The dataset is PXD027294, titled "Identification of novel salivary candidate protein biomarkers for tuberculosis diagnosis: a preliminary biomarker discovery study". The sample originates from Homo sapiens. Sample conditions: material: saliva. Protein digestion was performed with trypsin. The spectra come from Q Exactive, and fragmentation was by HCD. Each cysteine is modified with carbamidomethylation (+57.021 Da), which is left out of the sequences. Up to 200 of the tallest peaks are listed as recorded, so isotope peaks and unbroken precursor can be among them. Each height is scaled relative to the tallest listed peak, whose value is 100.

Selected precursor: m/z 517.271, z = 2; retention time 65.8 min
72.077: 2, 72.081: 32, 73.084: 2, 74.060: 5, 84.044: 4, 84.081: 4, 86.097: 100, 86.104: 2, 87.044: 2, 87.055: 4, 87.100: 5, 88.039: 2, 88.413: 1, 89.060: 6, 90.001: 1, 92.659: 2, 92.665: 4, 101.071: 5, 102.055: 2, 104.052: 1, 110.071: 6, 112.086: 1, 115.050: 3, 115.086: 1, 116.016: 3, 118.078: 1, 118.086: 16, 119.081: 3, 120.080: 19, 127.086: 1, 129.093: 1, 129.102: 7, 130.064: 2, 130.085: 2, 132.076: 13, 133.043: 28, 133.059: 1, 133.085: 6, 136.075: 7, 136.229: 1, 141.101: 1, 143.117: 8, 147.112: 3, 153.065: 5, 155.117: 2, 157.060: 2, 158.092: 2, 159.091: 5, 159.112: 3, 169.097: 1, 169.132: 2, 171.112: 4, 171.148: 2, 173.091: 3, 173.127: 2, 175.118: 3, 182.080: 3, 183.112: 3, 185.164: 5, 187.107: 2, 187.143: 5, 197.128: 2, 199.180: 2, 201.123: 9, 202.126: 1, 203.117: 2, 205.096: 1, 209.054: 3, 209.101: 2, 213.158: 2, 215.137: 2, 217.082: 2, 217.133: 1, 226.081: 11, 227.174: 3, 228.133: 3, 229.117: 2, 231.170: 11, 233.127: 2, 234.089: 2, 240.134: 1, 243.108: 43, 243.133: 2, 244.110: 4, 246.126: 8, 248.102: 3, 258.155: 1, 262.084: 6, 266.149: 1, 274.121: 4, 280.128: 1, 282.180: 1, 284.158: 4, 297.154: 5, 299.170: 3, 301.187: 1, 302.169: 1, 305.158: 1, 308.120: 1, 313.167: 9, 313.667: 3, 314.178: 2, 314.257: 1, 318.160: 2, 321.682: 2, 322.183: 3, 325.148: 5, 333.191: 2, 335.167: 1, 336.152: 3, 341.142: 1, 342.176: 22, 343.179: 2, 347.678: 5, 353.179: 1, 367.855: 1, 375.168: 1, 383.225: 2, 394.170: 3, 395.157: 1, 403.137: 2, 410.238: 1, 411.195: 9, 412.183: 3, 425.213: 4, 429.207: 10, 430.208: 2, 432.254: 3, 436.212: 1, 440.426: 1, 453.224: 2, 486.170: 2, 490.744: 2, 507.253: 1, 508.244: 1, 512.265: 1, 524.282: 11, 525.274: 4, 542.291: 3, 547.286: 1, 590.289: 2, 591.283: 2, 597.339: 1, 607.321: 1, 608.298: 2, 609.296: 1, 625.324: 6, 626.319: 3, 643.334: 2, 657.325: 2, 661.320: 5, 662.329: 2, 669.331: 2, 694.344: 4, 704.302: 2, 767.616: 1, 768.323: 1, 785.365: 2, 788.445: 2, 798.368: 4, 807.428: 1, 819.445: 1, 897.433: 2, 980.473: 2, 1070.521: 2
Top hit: NQVSLTCLV
ID confidence: 99%
Alternative assignments: none close
Mods: only the fixed ones; Formula: C43H76N12O15S; Calculated mass: 1032.5274 Da; Intensity explained: 56%; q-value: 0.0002; Observed mass: 1032.527 Da
Ion assignments: 72.081 Imm-V, 73.084 Imm-V 13C, 74.060 Imm-T, 84.044 Imm-Q-NH3, 86.097 Imm-L/I, 87.055 a1, 101.071 Imm-Q, 118.086 y1, 133.043 Imm-C(cam), 159.112 int. VS-CO, 169.097 int. VS-H2O, 173.127 int. SL-CO, 183.112 int. SL-H2O, 187.107 int. VS, 187.143 int. LT-CO, 197.128 int. LT-H2O, 201.123 int. SL, 202.126 int. SL 13C, 213.158 y2-H2O, 215.137 int. LT, 226.081 b2-NH3, 228.133 int. QV, 231.170 y2, 234.089 int. TC-CO, 243.108 b2, 244.110 b2 13C, 246.126 int. CL-CO, 262.084 int. TC, 274.121 int. CL, 284.158 int. SLT-H2O, 302.169 int. SLT, 314.178 a3, 325.148 b3-NH3, 342.176 b3, 343.179 b3 13C, 375.168 int. LTC, 411.195 b4-H2O, 412.183 b4-NH3, 429.207 b4, 430.208 b4 13C, 524.282 b5-H2O, 542.291 b5, 625.324 b6-H2O, 643.334 b6, 785.365 b7-H2O